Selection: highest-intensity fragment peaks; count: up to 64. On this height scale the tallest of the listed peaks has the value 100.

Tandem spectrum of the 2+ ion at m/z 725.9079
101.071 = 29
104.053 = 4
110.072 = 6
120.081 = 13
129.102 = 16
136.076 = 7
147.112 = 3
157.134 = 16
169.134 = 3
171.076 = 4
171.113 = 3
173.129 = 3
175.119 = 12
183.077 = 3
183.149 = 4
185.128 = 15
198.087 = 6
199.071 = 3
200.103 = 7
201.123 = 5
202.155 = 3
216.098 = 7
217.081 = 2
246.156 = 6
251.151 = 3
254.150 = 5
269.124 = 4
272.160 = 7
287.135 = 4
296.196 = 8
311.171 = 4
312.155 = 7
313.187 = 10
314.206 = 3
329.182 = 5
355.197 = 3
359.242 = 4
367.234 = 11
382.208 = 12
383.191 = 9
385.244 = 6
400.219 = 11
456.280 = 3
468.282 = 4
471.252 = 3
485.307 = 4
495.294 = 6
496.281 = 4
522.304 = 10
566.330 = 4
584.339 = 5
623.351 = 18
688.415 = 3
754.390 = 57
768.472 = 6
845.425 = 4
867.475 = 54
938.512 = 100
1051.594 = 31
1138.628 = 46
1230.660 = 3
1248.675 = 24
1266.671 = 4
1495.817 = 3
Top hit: LAQSLAIMTYIAR
Confidence in the match: confident, 99%
PTMs: none | Calculated monoisotopic mass: 1449.8014 Da | Mass error: -0.1 ppm | Explained intensity: 81% | Backbone bonds with an ion: 11 of 12 | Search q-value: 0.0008 | Species: Nematostella vectensis | Observed mass: 1449.801 Da
What each peak is: 938.51: y8, 754.39: y6, 867.48: y7, 1138.63: y10, 1051.59: y9, 101.07: immonium Q, 1248.68: y11-18, 623.35: y5, 157.13: a2, 185.13: b2, 382.21: b4-18, 175.12: y1, 400.22: b4, 522.30: y4, 313.19: b3, 383.19: b4-17, 216.10: QS internal, 136.08: immonium Y, 200.10: AQ internal, 272.16: SLA internal, 385.24: SLAI internal, 198.09: QS-18 internal, 495.29: b5-18, 246.16: y2, 201.12: SL internal, 254.15: SLA-18 internal, 329.18: QSL internal, 584.34: b6, 496.28: b5-17, 359.24: y3, 269.12: AQS-18 internal, 287.14: AQS internal, 104.05: immonium M, 566.33: b6-18, 311.17: QSL-18 internal, 173.13: SL-28 internal

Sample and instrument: The sample was prepared from Nematostella vectensis. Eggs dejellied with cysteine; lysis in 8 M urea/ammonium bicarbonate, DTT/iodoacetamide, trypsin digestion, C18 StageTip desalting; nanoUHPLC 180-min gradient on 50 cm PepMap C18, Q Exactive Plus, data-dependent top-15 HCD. For digestion, trypsin was used. Fragment m/z values are singly charged equivalents where a charge could be assigned, and as recorded otherwise.